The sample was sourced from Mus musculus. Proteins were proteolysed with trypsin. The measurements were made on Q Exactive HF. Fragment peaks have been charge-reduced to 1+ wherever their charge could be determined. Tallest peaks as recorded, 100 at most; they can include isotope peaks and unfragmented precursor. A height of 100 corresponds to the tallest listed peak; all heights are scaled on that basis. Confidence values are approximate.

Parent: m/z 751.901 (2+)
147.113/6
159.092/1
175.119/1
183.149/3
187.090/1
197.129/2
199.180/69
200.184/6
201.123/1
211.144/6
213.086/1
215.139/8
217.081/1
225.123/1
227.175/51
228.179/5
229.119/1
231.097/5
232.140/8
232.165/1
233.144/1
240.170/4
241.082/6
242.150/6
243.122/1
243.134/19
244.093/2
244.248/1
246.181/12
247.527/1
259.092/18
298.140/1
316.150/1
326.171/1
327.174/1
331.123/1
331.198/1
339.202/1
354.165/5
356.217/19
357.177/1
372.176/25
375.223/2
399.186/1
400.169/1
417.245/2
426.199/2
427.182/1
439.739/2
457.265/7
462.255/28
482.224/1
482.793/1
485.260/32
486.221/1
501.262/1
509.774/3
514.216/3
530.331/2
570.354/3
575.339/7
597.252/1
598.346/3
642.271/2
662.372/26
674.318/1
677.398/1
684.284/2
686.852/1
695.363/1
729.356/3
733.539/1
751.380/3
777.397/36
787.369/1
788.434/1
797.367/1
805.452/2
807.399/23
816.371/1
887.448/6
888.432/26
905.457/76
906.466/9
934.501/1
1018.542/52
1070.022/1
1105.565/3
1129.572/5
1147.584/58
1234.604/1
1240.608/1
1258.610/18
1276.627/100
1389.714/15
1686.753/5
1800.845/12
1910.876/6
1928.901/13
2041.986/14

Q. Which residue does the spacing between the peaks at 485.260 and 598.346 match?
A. The separation is 113.086, consistent with leucine or isoleucine (L/I) at residue mass 113.084.

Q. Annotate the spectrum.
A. 1276.627: y11; 905.457: y8; 199.180: a2; 1147.584: y10; 1018.542: y9; 227.175: b2; 777.397: y7; 485.260: b4; 462.255: y4; 888.432: y8-NH3; 662.372: y6; 372.176: internal LEE; 356.217: b3; 243.134: internal LE; 259.092: internal EE; 1258.610: y11-H2O; 1389.714: y12; 246.181: y2; 906.466: y8 iso1; 215.139: internal LE-CO; 457.265: a4; 575.339: y5; 241.082: internal EE-H2O; 200.184: a2 iso1; 887.448: y8-H2O; 147.113: y1; 242.150: internal IQ; 231.097: internal EE-CO; 228.179: b2 iso1; 354.165: internal LEE-H2O; 1129.572: y10-H2O; 509.774: y9++; 570.354: a5; 598.346: b5; 375.223: y3; 244.093: internal QD; 225.123: internal LE-H2O; 201.123: internal SL; 331.123: internal QDS; 357.177: internal IQD; 686.852: y12-NH3++; 217.081: internal SE; 298.140: internal DSL-H2O; 695.363: y12++; 316.150: internal DSL; 501.262: y9-NH3++; 486.221: internal EIQD; 229.119: internal EV

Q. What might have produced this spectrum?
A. ILEEIQDSLSEVK
Conf.: 99%

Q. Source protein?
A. Putative gag-pol protein (gag-pol, A0A346I7J8), residues 34 to 46 (not unique: other genes encoding it, 3).

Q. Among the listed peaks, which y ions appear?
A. y1, y2, y3, y4, y5, y6, y7, y8, y9, y10, y11 and y12.

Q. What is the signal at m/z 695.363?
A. m/z 695.363 is identified as y12++, representing the last 12 residues (LEEIQDSLSEVK), charge 2+.